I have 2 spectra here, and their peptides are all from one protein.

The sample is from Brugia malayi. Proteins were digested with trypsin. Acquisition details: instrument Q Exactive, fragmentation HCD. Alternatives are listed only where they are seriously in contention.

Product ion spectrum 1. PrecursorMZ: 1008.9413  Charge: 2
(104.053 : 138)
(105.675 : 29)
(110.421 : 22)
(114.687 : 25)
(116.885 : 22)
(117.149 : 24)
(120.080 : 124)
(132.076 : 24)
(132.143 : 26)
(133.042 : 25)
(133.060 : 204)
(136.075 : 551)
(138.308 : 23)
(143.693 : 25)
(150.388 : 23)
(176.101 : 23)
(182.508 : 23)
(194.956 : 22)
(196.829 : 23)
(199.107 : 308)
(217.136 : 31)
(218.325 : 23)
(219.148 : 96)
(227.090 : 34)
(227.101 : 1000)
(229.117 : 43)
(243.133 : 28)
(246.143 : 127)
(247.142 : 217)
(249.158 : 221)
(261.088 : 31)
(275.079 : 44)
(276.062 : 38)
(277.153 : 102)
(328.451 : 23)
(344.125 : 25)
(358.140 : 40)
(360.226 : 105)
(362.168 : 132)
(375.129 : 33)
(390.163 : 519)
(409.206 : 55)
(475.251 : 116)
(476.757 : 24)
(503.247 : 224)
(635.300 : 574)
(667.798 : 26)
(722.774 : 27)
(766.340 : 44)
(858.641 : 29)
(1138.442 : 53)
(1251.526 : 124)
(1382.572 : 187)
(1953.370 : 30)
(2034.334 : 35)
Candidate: VFIMENC[Carbamidomethyl]DELMPEYLN (0.99)
Assigned peaks: 104.053 -> Imm-M, 120.080 -> Imm-F, 133.042 -> Imm-C(cam), 133.060 -> y1, 136.075 -> Imm-Y, 199.107 -> internal-PE-CO, 219.148 -> a2, 227.101 -> internal-PE, 229.117 -> y2-NH3, 243.133 -> internal-EL, 246.143 -> y2, 247.142 -> b2, 249.158 -> internal-YL-CO, 261.088 -> internal-ME, 275.079 -> internal-NC[Carbamidomethyl], 276.062 -> internal-C[Carbamidomethyl]D, 277.153 -> internal-YL, 358.140 -> internal-MPE, 360.226 -> b3, 375.129 -> internal-MEN, 390.163 -> internal-PEY, 409.206 -> y3, 503.247 -> internal-PEYL, 635.300 -> y5, 766.340 -> y6, 1138.442 -> b9, 1251.526 -> b10, 1382.572 -> b11

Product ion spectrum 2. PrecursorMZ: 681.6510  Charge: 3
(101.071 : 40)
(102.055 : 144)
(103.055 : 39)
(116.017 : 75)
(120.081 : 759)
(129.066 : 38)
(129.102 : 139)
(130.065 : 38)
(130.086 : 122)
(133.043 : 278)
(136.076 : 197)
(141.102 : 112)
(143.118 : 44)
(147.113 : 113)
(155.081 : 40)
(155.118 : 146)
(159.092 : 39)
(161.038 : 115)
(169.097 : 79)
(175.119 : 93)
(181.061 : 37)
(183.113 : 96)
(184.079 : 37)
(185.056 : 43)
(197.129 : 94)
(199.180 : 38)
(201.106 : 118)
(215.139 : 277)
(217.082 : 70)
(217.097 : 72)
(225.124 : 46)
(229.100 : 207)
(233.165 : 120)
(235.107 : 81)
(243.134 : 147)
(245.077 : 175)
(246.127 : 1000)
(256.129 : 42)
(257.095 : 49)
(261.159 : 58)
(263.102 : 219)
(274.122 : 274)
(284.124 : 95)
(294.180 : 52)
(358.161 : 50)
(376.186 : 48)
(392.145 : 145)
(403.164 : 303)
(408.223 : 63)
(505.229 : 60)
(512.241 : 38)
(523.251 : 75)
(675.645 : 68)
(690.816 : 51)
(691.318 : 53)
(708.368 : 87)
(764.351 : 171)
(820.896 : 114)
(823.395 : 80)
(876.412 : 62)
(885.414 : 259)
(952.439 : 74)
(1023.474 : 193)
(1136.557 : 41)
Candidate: C[Carbamidomethyl]LELFDEIAEDK[Carbamidomethyl]DNFK (0.90)
Assigned peaks: 102.055 -> Imm-E, 120.081 -> Imm-F, 129.102 -> y1-H2O, 130.086 -> y1-NH3, 133.043 -> a1, 147.113 -> y1, 215.139 -> internal-LE-CO, 217.082 -> internal-DE-CO, 225.124 -> internal-LE-H2O, 233.165 -> internal-LF-CO, 235.107 -> internal-FD-CO, 243.134 -> internal-LE, 245.077 -> internal-DE, 246.127 -> a2, 261.159 -> internal-LF, 263.102 -> internal-FD, 274.122 -> b2, 294.180 -> y2, 358.161 -> internal-DEI, 376.186 -> internal-LFD, 392.145 -> internal-FDE, 403.164 -> b3, 408.223 -> y3, 505.229 -> internal-ELFD, 512.241 -> y8++, 523.251 -> y4, 675.645 -> precursor-H2O+++, 690.816 -> y11++, 691.318 -> y11++ iso1, 708.368 -> y5, 764.351 -> y12++, 820.896 -> y13++, 823.395 -> y6, 876.412 -> y14-H2O++, 885.414 -> y14++, 952.439 -> y7, 1023.474 -> y8, 1136.557 -> y9

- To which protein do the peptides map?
  Heat shock protein 90 (bma-hsp-90, A0A0H5S7Y7).

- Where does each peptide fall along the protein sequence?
  VFIMENCDELMPEYLN (350-365), CLELFDEIAEDKDNFK (402-417).

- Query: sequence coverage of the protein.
  4% of the protein: 32 of 717 residues.